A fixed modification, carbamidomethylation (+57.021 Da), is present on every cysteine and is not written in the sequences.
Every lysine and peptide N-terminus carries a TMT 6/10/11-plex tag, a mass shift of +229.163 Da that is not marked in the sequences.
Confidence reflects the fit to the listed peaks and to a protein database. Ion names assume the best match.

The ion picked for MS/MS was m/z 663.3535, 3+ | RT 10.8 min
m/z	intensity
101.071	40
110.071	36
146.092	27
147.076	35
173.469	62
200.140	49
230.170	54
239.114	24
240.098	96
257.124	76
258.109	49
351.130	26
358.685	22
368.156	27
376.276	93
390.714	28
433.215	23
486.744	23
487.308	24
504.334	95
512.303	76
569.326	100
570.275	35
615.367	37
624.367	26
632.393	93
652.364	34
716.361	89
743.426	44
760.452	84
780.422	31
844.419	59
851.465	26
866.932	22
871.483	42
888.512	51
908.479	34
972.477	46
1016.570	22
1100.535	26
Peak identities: {"y1": 376.276, "y2": 504.334, "y3": 632.393, "y4": 760.452, "y5": 888.512, "y6": 1016.570, "b3": 512.303, "b4": 569.326, "b5": 716.361, "b6": 844.419, "b7": 972.477, "b8": 1100.535, "y2-NH3": 487.308, "y3-NH3": 615.367, "y4-NH3": 743.426, "y5-NH3": 871.483, "b5-CH4SO": 652.364, "b6-CH4SO": 780.422, "b7-CH4SO": 908.479, "QQ internal": 257.124, "imm. Q": 101.071, "whole tag": 230.170}
Candidate: GPQGM(ox)QQQQQQQK (firm)
Modified residues: oxidation on M5
Formula: C76[13C]8H140N24[15N]2O27S
Calculated monoisotopic mass: 1987.0311 Da
Matched intensity: 66%
Cleavages seen: 10 of 12
Taxon: Chaetomium thermophilum
Stretches of unproven order: G1-Q3

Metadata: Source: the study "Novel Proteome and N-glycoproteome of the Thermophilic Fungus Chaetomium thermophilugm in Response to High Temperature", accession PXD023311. The sample was sourced from Thermochaetoides thermophila. Sample conditions: strain: CGMCC 3.17990; material: mycelium; medium: CCM medium; time: 3 days growth; temperature: 30, 50 and 55 °C mixed in one TMT set; fraction: 1. Digestion: trypsin. MS2 spectra: HCD, acquired on Q Exactive Plus.